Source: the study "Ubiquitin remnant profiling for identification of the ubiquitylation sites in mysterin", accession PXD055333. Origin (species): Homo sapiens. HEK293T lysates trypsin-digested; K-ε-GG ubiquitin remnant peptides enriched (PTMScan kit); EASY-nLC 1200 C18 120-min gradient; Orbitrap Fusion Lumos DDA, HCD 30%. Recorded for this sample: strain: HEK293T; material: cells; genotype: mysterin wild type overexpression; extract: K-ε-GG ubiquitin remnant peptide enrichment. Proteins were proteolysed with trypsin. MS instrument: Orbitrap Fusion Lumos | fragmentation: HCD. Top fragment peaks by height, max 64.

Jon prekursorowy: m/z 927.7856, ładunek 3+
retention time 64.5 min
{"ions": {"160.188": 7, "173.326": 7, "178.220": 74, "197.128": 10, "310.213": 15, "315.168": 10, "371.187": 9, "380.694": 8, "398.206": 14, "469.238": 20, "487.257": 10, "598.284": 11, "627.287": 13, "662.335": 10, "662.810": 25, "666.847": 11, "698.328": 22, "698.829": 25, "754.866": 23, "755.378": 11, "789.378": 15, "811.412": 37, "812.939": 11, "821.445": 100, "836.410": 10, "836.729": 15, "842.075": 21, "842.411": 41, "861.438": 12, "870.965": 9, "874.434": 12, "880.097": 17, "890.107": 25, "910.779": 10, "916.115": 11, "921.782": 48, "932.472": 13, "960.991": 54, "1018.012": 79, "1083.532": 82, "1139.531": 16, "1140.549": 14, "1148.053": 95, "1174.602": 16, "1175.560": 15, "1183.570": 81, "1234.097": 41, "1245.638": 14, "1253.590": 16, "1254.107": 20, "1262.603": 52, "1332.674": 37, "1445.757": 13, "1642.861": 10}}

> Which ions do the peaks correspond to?
1139.53 is y8, 627.29 is y10 2+, 662.81 is y11 2+, 698.33 is y12 2+, 754.87 is y13 2+, 811.41 is y14 2+, 932.47 is y15 2+, 960.99 is y16 2+, 1018.01 is y17 2+, 1083.53 is y18 2+, 1148.05 is y19 2+, 1183.57 is y20 2+, 1234.10 is y21 2+, 1262.60 is y22 2+, 842.08 is y22 3+, 315.17 is b4, 487.26 is b6, 1254.11 is y22-NH3 2+, 398.21 is b5-H2O, 469.24 is b6-H2O, 598.28 is b7-H2O, 921.78 is p-H2O 3+, 698.83 is y12 2+ isotope, 842.41 is y22 3+ isotope

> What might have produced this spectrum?
SGLGTAEMNGK[+114.0429]LIAAGGYNREEC[+57.0215]LR - 99%